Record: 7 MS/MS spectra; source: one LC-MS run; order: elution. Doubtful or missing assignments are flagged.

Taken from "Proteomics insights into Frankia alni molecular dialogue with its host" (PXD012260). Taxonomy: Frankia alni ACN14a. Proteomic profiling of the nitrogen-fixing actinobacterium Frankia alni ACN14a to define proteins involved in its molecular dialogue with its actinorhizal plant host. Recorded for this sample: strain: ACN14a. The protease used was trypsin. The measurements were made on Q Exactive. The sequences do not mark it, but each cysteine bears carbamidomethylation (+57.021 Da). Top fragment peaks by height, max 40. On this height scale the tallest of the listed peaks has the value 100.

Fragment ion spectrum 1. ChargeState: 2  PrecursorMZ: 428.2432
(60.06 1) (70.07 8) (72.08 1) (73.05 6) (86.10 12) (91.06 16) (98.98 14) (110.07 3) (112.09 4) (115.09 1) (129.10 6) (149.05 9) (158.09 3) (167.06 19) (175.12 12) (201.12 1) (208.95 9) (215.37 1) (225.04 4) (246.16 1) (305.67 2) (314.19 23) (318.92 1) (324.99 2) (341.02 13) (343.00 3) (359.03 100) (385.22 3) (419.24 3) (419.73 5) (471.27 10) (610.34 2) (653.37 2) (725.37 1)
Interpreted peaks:
y1: 175.12
y2: 246.16
y4: 471.27
y5^2: 314.19
b3: 385.22
y1-NH3: 158.09
y6-NH3: 725.37
a2: 201.12
p-H2O^2: 419.24
p-NH3^2: 419.73
Imm-P: 70.07
Imm-L/I: 86.10
Imm-R-NH3: 112.09
Top candidate: LDRPQAR
Estimated confidence: likely
Alternative assignments: n/a
Measured neutral mass: 854.472 Da

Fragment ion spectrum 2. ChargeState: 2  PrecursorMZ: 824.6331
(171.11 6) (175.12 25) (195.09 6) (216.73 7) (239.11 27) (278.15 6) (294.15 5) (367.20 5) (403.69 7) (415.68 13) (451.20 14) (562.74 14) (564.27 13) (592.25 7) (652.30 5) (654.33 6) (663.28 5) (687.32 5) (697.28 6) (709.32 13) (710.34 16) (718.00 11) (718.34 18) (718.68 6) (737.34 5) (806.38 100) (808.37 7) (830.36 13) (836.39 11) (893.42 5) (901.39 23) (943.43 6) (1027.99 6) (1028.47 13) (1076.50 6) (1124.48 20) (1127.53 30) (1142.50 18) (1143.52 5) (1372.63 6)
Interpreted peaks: no ion series assigned
Top candidate: no reliable match
Measured neutral mass: 1647.252 Da

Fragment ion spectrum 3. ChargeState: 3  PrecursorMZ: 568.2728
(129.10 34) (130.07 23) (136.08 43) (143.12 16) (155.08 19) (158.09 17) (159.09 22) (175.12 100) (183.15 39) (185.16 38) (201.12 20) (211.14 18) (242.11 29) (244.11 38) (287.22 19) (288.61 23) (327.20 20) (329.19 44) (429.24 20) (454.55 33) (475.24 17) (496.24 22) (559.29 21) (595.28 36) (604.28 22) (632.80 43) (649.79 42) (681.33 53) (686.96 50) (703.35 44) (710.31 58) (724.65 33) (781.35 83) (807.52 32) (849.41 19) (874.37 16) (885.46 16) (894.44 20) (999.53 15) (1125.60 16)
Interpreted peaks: no ion series assigned
Top candidate: no peptide assigned
Measured neutral mass: 1701.797 Da

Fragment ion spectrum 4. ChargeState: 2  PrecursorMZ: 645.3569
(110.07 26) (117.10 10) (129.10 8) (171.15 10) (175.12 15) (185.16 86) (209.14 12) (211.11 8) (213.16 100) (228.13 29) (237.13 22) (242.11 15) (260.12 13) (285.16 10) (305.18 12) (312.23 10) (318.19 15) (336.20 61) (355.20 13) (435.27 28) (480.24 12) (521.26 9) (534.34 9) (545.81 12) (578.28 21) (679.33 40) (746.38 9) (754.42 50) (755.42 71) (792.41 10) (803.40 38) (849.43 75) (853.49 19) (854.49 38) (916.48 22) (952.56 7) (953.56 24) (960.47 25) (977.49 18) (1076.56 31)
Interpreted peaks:
y3: 305.18
y5: 521.26
y6: 578.28
y7: 679.33
y8: 792.41
y9: 849.43
y10: 977.49
y11: 1076.56
b2: 213.16
b3: 312.23
y1-H2O: 129.10
y10-NH3: 960.47
y10-H2O^2: 480.24
a2: 185.16
internal-VQ: 228.13
internal-VQG: 285.16
Top candidate: IVVQGITGSEGTK selected as M+1
Estimated confidence: very likely
Alternative assignments: n/a
PTMs: none; Backbone bonds with an ion: 8 of 12; Measured neutral mass: 1288.699 Da (M+1 peak); Order taken from the database: I1-V2, S9-E10, G11-K13
Likely co-fragmented peptide: VVHVVPALSPGGR/2 at m/z 644.38, with y1 175.12, b3 336.20, b4 435.27, b5 534.34, y8 754.42, y9 853.49, y10 952.56

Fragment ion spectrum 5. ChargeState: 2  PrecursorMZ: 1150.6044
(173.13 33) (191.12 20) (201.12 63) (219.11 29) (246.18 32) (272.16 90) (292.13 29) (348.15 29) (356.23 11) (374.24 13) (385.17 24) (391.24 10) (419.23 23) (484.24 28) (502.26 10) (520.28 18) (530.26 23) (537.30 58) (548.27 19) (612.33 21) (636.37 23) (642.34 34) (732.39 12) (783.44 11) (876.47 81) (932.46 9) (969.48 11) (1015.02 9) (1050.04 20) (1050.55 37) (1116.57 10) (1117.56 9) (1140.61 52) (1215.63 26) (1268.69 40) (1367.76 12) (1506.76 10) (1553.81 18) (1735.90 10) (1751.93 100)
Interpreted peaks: no ion series assigned
Top candidate: unassigned
Measured neutral mass: 2299.194 Da

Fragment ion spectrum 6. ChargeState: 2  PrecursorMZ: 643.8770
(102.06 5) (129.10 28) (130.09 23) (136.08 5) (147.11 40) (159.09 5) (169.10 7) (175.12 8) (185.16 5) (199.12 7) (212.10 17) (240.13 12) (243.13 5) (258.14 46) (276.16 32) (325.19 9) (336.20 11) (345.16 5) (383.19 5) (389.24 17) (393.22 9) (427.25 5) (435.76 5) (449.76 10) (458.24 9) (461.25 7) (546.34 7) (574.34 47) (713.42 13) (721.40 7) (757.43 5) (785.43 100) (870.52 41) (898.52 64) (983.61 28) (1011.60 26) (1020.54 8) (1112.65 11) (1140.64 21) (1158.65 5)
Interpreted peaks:
y1: 147.11
y2: 276.16
y3: 389.24
b8: 898.52
b8^2: 449.76
b9: 1011.60
b10: 1140.64
y1-H2O: 129.10
y1-NH3: 130.09
y2-H2O: 258.14
y10-H2O: 1112.65
a8: 870.52
a9: 983.61
internal-EL: 243.13
Imm-E: 102.06
Top candidate: RKNTLVGELEK
Estimated confidence: toss-up
Alternative assignments: n/a
Measured neutral mass: 1285.739 Da

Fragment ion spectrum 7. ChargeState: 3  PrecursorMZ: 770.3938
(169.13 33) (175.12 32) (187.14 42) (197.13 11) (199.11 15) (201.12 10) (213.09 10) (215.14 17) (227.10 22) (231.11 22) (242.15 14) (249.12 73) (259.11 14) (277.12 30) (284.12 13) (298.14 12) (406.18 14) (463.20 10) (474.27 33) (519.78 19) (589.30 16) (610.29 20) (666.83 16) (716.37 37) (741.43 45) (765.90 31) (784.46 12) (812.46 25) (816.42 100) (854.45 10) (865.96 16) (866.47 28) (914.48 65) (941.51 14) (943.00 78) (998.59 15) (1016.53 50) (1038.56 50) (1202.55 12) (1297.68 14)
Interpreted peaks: no ion series assigned
Top candidate: unknown
Measured neutral mass: 2308.160 Da